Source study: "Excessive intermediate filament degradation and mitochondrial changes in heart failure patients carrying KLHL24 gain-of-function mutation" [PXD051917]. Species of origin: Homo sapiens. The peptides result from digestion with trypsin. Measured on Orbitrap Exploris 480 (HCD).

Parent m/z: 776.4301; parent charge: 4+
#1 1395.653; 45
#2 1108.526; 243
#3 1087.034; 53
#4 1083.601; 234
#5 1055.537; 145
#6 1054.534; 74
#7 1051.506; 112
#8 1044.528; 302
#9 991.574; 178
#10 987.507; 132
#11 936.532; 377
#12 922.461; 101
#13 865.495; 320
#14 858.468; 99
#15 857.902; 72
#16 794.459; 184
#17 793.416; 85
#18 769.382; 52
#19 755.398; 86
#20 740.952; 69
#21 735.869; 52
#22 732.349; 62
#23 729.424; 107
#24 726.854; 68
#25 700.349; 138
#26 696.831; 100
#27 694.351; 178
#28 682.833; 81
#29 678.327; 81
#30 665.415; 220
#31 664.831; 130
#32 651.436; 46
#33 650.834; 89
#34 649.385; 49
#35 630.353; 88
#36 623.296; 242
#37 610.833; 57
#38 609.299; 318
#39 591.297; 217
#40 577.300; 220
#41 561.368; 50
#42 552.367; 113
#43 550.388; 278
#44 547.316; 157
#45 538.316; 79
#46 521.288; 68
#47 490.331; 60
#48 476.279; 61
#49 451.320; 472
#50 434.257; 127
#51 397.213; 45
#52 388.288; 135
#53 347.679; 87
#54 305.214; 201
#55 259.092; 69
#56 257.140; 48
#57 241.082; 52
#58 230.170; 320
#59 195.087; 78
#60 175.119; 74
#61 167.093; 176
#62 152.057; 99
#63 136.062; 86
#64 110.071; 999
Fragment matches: 451.320 [y1], 552.367 [y2], 651.436 [y3], 991.574 [y6], 740.952 [y8(2+)], 649.385 [b3], 726.854 [b10(2+)], 305.214 [intact tag]
Top hit: ESK[TMTpro]EEETSIDVAGK[TMTpro]PNEVTK[TMTpro]
P(correct): 90%
Next best: n/a
Modified residues: a TMTpro tag on K3, a TMTpro tag on K14 and a TMTpro tag on K20; Formula: C115[13C]21H227N27[15N]6O47; Mass error: -0.0 ppm; Protein: Monocarboxylate transporter 1 (SLC16A1, P53985); Protein positions: 460-479; Species: Homo sapiens; Neutral mass: 3101.691 Da